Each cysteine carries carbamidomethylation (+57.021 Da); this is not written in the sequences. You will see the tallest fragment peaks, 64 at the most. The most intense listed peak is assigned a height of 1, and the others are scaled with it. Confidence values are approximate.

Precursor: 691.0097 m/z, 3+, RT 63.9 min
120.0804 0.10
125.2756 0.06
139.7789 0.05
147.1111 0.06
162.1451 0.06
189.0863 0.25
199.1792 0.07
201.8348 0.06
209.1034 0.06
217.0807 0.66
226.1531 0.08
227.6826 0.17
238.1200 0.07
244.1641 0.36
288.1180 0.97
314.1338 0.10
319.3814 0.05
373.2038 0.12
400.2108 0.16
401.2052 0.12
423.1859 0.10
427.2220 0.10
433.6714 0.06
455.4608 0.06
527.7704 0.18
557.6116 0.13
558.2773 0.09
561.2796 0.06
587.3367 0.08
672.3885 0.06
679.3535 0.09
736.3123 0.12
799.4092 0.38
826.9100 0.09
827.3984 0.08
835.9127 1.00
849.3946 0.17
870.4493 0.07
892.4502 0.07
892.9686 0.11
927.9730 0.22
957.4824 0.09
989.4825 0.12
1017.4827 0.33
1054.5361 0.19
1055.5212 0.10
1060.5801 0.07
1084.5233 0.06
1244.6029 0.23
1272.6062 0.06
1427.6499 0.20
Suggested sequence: SEALPTDLPAPSAPDLTEPK with a sodium ion in place of a proton (+21.982 Da); the site is not settled (confidence 90%)
Taxon: Homo sapiens; Observed mass: 2070.007 Da
Peak assignments:
ion	m/z
y1	147.1111
a2	189.0863
b2	217.0807
y2-H2O	226.1531
y2	244.1641
b3	288.1180
y3	373.2038
y7++	400.2108
b4	401.2052
y8-NH3++	427.2220
y10++	527.7704
y5	587.3367
b7	736.3123
y7	799.4092
y16-H2O++	826.9100
y16-NH3++	827.3984
y16++	835.9127
b8	849.3946
y8	870.4493
y17++	892.4502
y18++	927.9730
y9	957.4824
a10	989.4825
b10	1017.4827
y10	1054.5361
a13	1244.6029
b13	1272.6062

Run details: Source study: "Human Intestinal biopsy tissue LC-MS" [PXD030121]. This one is from Homo sapiens. The sample: material: colon biopsy tissue; clinical group: severe ulcerative colitis; treatment: none (no infliximab history). Peptides were produced with trypsin as the protease. MS/MS on Orbitrap Exploris 480, fragmentation by HCD.